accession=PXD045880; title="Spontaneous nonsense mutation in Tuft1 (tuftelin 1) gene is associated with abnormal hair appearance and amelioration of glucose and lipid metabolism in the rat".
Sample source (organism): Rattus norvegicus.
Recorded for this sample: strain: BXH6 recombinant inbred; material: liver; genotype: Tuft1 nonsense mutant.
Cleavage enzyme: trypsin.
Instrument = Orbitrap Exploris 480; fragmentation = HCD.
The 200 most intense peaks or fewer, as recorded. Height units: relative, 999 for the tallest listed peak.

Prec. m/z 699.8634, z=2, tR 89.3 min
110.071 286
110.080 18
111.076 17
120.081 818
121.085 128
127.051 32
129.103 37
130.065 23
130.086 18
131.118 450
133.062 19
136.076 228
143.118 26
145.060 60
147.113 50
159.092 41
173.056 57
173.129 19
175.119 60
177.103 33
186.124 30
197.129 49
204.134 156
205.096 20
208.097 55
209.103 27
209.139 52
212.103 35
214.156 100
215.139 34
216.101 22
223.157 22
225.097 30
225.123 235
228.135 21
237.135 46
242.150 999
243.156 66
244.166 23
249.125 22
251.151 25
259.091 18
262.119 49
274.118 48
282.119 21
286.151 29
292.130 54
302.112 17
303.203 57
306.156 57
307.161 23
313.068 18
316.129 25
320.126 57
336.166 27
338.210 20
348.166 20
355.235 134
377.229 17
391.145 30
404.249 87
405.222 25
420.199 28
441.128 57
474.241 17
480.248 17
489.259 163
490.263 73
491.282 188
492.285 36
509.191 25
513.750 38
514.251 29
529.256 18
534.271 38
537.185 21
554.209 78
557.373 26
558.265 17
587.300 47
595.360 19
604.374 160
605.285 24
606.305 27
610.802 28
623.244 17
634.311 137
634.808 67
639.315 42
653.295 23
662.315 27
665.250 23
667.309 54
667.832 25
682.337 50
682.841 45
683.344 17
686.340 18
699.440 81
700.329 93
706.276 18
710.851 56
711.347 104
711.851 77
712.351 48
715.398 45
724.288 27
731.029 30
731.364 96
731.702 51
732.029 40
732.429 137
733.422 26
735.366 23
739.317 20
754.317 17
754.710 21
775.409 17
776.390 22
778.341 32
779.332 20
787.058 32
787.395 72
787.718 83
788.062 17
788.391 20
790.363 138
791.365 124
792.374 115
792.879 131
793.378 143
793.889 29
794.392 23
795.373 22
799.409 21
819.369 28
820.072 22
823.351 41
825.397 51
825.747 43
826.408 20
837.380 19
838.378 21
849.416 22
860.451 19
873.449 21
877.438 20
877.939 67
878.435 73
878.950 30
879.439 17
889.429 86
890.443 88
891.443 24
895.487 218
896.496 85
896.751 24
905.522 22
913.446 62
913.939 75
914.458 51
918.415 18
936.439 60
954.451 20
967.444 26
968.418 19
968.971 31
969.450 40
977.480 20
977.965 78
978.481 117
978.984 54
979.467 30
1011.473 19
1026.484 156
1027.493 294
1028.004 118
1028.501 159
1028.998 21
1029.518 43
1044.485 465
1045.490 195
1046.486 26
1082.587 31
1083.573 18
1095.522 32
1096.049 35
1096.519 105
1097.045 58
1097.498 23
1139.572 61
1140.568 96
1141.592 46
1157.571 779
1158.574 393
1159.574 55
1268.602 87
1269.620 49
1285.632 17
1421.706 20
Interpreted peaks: y1 +K at 147.113, y2 +G at 204.134, y3 +V at 303.203, y4 +T at 404.249, y5 +S at 491.282, y7 +QL at 732.429, y8 +Y at 895.487, y9 +C(+45.99) at 1044.485, y10 +L at 1157.571, y11 +Q at 1285.632, b2 +LQ at 242.150, b3 +L at 355.235, b9 at 1096.519, y1-H2O at 129.103, y1-NH3 at 130.086, y2-H2O at 186.124, y7-NH3 at 715.398, y9-H2O at 1026.484, y11-NH3 at 1268.602, y11-H2O(2+) at 634.311, b2-NH3 at 225.123, b3-NH3 at 338.210, a2 at 214.156, internal-YQ at 292.130, internal-C(+45.99)Y at 313.068, internal-QLC(+45.99) at 391.145, internal-C(+45.99)YQ at 441.128, internal-QLC(+45.99)Y at 554.209, Imm-Y at 136.076, b2+i at 243.156, y5+i at 492.285, y11-H2O(2+)+i at 634.808, y8+i at 896.496, y9+i at 1045.490, y9+2i at 1046.486, y10+i at 1158.574, y10+2i at 1159.574
Potential peptides:
1. LQLC(+45.99)YQLSTVGK - high
Modified residues: methylthio (MMTS) blocking on C4; Elemental formula: C61H103N15O18S2; Theoretical neutral mass: 1397.7047 Da; Explained intensity: 40%; Backbone bonds with an ion: 10 of 11; From protein: Coatomer subunit alpha (Copa, G3V6T1); Protein positions: 1013-1024; Organism: Rattus norvegicus; Precursor neutral mass: 1397.712 Da; Stretches of unproven order: Q6-L7